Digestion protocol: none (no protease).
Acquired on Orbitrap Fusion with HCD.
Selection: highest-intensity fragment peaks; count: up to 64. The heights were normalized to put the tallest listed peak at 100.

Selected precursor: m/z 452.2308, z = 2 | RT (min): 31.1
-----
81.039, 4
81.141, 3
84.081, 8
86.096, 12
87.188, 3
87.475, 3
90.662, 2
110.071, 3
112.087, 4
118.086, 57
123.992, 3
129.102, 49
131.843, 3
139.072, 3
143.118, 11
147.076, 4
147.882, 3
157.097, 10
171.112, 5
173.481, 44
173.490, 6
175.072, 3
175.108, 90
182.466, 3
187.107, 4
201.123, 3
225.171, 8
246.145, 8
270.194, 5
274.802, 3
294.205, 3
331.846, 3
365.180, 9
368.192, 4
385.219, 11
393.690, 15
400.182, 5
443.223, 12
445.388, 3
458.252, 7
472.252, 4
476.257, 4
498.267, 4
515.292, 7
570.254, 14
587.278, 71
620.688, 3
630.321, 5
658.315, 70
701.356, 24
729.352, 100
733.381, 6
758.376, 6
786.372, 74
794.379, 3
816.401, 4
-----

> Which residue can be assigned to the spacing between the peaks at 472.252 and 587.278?
It works out to 115.026, which fits aspartate (D) (residue mass 115.027).

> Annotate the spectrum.
729.352 is b7; 175.108 is y2; 786.372 is b8; 587.278 is b5; 658.315 is b6; 118.086 is y1; 701.356 is a7; 393.690 is b8++; 570.254 is b5-NH3; 443.223 is p-H2O++; 86.096 is immonium L/I; 385.219 is b3; 157.097 is y2-H2O; 365.180 is b7++; 246.145 is y3; 758.376 is a8; 630.321 is a6; 270.194 is b2; 368.192 is b3-NH3; 112.087 is immonium R-NH3; 472.252 is b4

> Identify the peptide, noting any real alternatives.
1. RLDSDAAGV	confident, 99%

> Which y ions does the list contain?
y1, y2 and y3.

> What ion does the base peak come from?
m/z 729.352 is identified as b7, representing the first 7 residues (RLDSDAA), charge 1+.

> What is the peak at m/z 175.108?
m/z 175.108 is assigned as y2, that is, the last 2 residues (GV), charge 1+.

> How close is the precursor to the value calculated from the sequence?
The m/z should be 452.2302 in theory, so the error is +1.4 ppm.